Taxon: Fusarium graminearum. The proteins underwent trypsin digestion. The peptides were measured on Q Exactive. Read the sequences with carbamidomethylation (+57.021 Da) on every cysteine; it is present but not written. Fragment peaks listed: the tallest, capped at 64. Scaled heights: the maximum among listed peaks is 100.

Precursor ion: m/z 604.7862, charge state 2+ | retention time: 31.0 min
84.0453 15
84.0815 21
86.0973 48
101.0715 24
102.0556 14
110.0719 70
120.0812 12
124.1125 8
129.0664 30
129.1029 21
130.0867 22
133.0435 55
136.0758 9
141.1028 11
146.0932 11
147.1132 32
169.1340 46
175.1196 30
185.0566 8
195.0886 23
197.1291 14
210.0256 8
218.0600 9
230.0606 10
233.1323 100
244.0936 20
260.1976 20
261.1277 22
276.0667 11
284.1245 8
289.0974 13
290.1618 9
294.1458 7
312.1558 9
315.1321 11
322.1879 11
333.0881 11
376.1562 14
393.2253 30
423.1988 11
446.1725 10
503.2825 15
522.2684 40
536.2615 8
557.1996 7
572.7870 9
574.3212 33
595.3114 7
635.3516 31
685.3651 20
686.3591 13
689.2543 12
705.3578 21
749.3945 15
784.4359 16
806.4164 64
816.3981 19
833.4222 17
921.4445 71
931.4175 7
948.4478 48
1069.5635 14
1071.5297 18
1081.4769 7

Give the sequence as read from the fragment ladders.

With m/z 604.7862 and charge 2+, the precursor has a neutral mass of 1207.558 Da.

y series read C-terminus first; origin at water plus a proton (19.018):
y1 147.1132: +128.0954 = K
y2 260.1976: +113.0844 = L/I
y4 503.2825: +243.0849 = a gap that fits D + Q, or E + N, or G + W (order open)
y5 574.3212: +71.0387 = A
y6 705.3578: +131.0366 = M
y7 833.4222: +128.0644 = Q
y8 948.4478: +115.0256 = D
Interval from the last y ion to the full peptide (MH+): 260.12 = a gap that fits L/I + M(+15.99), or P + Y (order open)

b series, N-terminal end first, starting from the mass of a proton (1.007):
b2 261.1277: +260.1204 = a gap that fits L/I + M(+15.99), or P + Y (order open)
b3 376.1562: +115.0285 = D

The steps fix [260.1204 Da]DQMA[243.0849 Da]LK, where a mass stands for residues that they leave open. Each L may be isoleucine.

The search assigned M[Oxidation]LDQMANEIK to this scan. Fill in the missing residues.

M[Oxidation]L accounts for the 260.1204 gap (calc. 260.119).
NE accounts for the 243.0849 gap (calc. 243.086).
Peptide mass: 1207.558 Da (calculated).

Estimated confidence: firm, 99%
Identified fragments: 147.11 is y1, 260.20 is y2, 503.28 is y4, 574.32 is y5, 705.36 is y6, 833.42 is y7, 948.45 is y8, 261.13 is b2, 376.16 is b3, 129.10 is y1-H2O, 130.09 is y1-NH3, 816.40 is y7-NH3, 931.42 is y8-NH3, 522.27 is y9-H2O 2+, 197.13 is b2-CH4SO, 312.16 is b3-CH4SO, 233.13 is a2, 572.79 is parent-CH4SO 2+, 315.13 is int ANE, 446.17 is int DQMA, 84.05 is Imm-E-H2O, 84.08 is Imm-K-NH3, 86.10 is Imm-L/I, 101.07 is Imm-Q, 102.06 is Imm-E
Looks chimeric with: AGCDGNLEAFR, 2+, precursor 605.27. Ions: 129.07 is b2, 175.12 is y1, 289.10 is b3, 322.19 is y2, 393.23 is y3, 635.35 is y5, 749.39 is y6, 806.42 is y7, 921.44 is y8, 1081.48 is y9